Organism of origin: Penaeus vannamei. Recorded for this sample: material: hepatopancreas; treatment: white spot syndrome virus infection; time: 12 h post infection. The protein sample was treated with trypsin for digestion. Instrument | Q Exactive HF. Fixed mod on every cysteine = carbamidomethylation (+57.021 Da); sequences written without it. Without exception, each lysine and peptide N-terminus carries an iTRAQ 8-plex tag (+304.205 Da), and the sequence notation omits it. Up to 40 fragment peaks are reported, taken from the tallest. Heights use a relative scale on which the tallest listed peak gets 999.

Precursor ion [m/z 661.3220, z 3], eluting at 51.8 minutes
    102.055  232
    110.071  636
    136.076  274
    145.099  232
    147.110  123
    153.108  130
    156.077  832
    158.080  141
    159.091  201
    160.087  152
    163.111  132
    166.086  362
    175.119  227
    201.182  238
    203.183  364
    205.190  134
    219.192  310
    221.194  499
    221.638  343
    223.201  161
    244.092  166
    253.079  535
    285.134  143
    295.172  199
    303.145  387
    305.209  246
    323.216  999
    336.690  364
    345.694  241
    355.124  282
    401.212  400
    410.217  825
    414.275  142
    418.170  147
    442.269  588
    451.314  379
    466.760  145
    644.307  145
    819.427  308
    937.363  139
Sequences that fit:
1. HFTEIIEDQFDFH (prob. 0.99)
Elemental formula: C85[13C]7H128N21[15N]O27 | Error: -4.2 ppm | Matched intensity: 52% | Backbone bonds with an ion: 9 of 12
Assigned peaks:
Imm-E 102.055
Imm-H 110.071
y1 156.077
b1^2 221.638
internal DQ 244.092
y2-H2O 285.134
b2^2 295.172
y2 303.145
intact tag 305.209
b3-H2O^2 336.690
b3^2 345.694
b4-H2O^2 401.212
b4^2 410.217
a1 414.275
y3 418.170
b1 442.269
b5^2 466.760
b4 819.427
y7 937.363